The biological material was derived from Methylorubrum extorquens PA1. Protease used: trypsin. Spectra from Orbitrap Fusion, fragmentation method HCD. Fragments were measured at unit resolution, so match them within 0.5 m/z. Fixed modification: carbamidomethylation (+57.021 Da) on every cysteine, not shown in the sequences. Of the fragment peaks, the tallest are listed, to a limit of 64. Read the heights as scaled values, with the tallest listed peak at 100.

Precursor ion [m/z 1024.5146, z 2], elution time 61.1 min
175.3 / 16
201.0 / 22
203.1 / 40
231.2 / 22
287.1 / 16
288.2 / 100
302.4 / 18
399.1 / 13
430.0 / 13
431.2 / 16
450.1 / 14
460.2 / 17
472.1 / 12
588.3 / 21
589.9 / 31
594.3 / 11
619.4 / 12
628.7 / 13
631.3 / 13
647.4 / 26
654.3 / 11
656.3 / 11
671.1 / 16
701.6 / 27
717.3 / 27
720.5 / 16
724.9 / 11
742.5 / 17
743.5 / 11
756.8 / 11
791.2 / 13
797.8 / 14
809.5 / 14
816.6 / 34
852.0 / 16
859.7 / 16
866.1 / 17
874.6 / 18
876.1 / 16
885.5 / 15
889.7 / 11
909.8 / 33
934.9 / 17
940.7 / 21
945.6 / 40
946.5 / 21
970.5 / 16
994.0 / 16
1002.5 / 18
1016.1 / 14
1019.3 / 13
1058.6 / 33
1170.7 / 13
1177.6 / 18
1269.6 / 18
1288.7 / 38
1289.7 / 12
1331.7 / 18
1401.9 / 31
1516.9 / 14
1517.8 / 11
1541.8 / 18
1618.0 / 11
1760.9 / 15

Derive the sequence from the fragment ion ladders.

At charge 2+, a precursor m/z of 1024.5146 gives a neutral mass of 2047.015 Da.

Take water plus a proton (19.018) as the start and read the y series from the C-terminus:
y1 175.3: +156.3 = R
y2 288.2: +112.9 = L/I
y4 460.2: +172.0 = a gap that fits A + T, or D + G (order open)
y5 588.3: +128.1 = K/Q
y6 717.3: +129.0 = E
y7 816.6: +99.3 = V
y8 945.6: +129.0 = E
y9 1058.6: +113.0 = L/I
y11 1288.7: +230.1 = a gap that fits D + D, or E + T, or M + V (order open)
y12 1401.9: +113.2 = L/I
y13 1516.9: +115.0 = D
y14 1618.0: +101.1 = T
From the final y ion to the full peptide (MH+): 430.0 = an unread stretch

b series (read from the N-terminus; start 1.007, a proton):
b2 231.2: +230.2 = a gap that fits D + D, or E + T, or M + V (order open)
b3 302.4: +71.2 = A
b4 431.2: +128.8 = E
b6 647.4: +216.2 = a gap that fits D + T, or E + S (order open)
b 1331.7: +684.3 = an unread stretch
b 1760.9: +429.2 = an unread stretch
(MH+ - H2O) less the final b ion: 269.1 = a gap that fits L/I + R (order open)

From these steps alone: [gap 230.2]AETDL[gap 230.1]LEVE(K/Q)[gap 172.0]LR. L is written for L/I.

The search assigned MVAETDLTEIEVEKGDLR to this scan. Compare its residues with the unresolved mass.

MV weighs 230.109, for the gap of 230.2.
TE weighs 230.090, for the gap of 230.1.
GD weighs 172.048, for the gap of 172.0.
Peptide mass: 2047.014 Da (calculated).

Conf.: 0.99
Explained peaks:
175.3,y1
203.1,a2
231.2,b2
288.2,y2
302.4,b3
431.2,b4
460.2,y4
588.3,y5
594.3,y10++
647.4,b6
701.6,y12++
717.3,y6
742.5,b7-H2O
809.5,y14++
816.6,y7
909.8,y16++
945.6,y8
946.5,y8 M+1
1058.6,y9
1170.7,y10-NH3
1288.7,y11
1289.7,y11 M+1
1331.7,b12
1401.9,y12
1516.9,y13
1517.8,y13 M+1
1618.0,y14
1760.9,b16